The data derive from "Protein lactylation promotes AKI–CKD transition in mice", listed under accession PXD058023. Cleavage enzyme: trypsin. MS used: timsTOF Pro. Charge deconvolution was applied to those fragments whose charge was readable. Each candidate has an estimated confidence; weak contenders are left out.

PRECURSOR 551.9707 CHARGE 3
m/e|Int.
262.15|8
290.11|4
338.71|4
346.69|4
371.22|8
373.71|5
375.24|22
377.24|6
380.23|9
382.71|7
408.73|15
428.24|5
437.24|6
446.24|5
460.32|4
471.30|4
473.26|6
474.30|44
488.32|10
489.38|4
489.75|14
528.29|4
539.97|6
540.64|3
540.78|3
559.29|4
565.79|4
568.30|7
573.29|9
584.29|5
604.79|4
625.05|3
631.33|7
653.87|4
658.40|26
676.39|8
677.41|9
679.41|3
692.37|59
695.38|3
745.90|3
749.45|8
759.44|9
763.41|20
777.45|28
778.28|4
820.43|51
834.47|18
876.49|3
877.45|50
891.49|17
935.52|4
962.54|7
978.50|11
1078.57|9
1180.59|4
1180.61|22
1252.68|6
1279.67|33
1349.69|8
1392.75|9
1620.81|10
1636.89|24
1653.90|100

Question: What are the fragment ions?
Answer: 262.15 -> y2, 474.30 -> y4, 692.37 -> y5, 346.69 -> y5(2+), 763.41 -> y6, 820.43 -> y7, 877.45 -> y8, 978.50 -> y9, 489.75 -> y9(2+), 375.24 -> b3, 488.32 -> b4, 676.39 -> b6, 338.71 -> b6(2+), 777.45 -> b7, 834.47 -> b8, 891.49 -> b9, 446.24 -> b9(2+), 962.54 -> b10, 1180.61 -> b11, 1279.67 -> b12, 1392.75 -> b13, 471.30 -> b4-17, 658.40 -> b6-18, 759.44 -> b7-18, 380.23 -> b7-18(2+), 408.73 -> b8-18(2+), 437.24 -> b9-18(2+), 473.26 -> b10-17(2+), 631.33 -> b12-18(2+), 460.32 -> a4, 749.45 -> a7, 1653.90 -> prec, 290.11 -> internal AW(diox)

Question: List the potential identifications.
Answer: KVFLSTTGGAW(diox)VISR
Reliability: 0.90
Not ruled out: -

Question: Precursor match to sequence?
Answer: Theoretical m/z = 551.9701, thus error = +1.0 ppm.

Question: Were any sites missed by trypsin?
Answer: Uncut after K1; total 1.